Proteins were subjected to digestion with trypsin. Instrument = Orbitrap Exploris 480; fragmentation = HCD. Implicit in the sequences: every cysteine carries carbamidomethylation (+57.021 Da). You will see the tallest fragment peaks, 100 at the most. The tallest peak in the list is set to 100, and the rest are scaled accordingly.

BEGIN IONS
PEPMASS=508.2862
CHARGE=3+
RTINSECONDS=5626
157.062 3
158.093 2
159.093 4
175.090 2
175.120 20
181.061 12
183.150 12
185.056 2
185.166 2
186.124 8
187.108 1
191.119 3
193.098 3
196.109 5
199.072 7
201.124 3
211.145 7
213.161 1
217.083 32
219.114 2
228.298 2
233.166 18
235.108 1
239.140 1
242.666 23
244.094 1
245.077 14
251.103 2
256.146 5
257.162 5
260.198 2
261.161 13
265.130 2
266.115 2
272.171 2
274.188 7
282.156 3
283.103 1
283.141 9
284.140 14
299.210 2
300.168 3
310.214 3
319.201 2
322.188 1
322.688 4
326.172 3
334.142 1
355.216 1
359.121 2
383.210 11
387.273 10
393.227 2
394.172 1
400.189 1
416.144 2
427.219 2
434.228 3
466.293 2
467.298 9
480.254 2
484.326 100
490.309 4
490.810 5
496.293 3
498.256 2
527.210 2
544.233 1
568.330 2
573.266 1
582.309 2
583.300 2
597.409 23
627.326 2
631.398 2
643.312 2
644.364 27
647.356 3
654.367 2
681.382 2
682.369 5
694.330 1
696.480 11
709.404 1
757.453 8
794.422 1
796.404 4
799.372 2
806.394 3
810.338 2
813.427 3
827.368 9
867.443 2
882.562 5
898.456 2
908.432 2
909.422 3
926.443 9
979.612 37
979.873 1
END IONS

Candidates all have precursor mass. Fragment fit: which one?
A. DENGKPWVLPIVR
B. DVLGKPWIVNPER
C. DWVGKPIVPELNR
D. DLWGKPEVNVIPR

A, namely DENGKPWVLPIVR. Matches (b and y ions) = 17 for A, 1 for B, 1 for C and 4 for D.

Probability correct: 99%
Fragment annotation: 158.093 -> y1-17, 159.093 -> imm(W), 175.120 -> y1, 183.150 -> int(LP-28), 185.166 -> int(VL-28), 186.124 -> int(GK), 211.145 -> int(LP), 213.161 -> int(VL), 217.083 -> a2, 242.666 -> y4(2+), 244.094 -> int(EN), 245.077 -> b2, 256.146 -> int(PW-28), 257.162 -> y2-17, 274.188 -> y2, 284.140 -> int(PW), 299.210 -> y5(2+), 300.168 -> int(NGK), 310.214 -> int(VLP), 359.121 -> b3, 383.210 -> int(PWV), 387.273 -> y3, 416.144 -> b4, 467.298 -> y4-17, 484.326 -> y4, 490.309 -> y8(2+), 496.293 -> int(PWVL), 527.210 -> b5-17, 544.233 -> b5, 597.409 -> y5, 696.480 -> y6, 799.372 -> a7, 810.338 -> b7-17, 827.368 -> b7, 882.562 -> y7, 908.432 -> b8-18, 926.443 -> b8, 979.612 -> y8